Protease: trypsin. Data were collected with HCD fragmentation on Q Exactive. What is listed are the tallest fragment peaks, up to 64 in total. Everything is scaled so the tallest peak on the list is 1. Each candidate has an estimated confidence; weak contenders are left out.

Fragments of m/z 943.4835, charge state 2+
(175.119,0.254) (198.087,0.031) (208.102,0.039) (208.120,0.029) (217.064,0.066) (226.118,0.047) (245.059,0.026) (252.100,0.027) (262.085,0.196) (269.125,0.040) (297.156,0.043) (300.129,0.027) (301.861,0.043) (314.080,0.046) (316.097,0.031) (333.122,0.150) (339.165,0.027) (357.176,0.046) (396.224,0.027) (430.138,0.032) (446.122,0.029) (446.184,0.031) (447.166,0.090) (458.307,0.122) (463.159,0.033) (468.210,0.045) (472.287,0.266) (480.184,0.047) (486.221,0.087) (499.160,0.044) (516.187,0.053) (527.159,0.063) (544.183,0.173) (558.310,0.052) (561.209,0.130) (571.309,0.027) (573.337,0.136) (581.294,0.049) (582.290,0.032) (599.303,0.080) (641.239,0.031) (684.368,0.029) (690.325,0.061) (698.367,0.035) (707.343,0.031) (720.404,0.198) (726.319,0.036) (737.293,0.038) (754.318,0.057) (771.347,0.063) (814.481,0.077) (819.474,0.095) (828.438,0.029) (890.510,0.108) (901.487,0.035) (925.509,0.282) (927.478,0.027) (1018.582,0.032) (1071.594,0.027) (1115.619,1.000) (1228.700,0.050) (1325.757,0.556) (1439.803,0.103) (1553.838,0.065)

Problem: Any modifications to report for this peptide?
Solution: Yes, report oxidation on M1.

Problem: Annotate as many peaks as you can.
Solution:
175.119	y1
198.087	b2-CH4SO
226.118	int. PQ
245.059	b2-NH3
262.085	b2
269.125	b3-CH4SO
297.156	int. PQA
300.129	int. NAN
316.097	b3-NH3
333.122	b3
396.224	int. PQAV
430.138	b4-NH3
447.166	b4
472.287	y4
544.183	b5-NH3
558.310	y10++
561.209	b5
573.337	y5
641.239	b6-NH3
707.343	b7-CH4SO
720.404	y6
754.318	b7-NH3
771.347	b7
819.474	y7
890.510	y8
1018.582	y9
1115.619	y10
1228.700	y11
1325.757	y12
1439.803	y13
1553.838	y14

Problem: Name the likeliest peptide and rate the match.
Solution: M[Oxidation]NANNPLPQAVFTPVTR, 0.99

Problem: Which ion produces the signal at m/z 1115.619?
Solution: That's y10 at m/z 1115.619, in other words the last 10 residues (PQAVFTPVTR), charge 1+.

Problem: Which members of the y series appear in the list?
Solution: y1, y4, y5, y6, y7, y8, y9, y10, y11, y12, y13 and y14.

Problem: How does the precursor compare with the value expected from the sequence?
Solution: The expected m/z is 943.4831, making the error +0.4 ppm.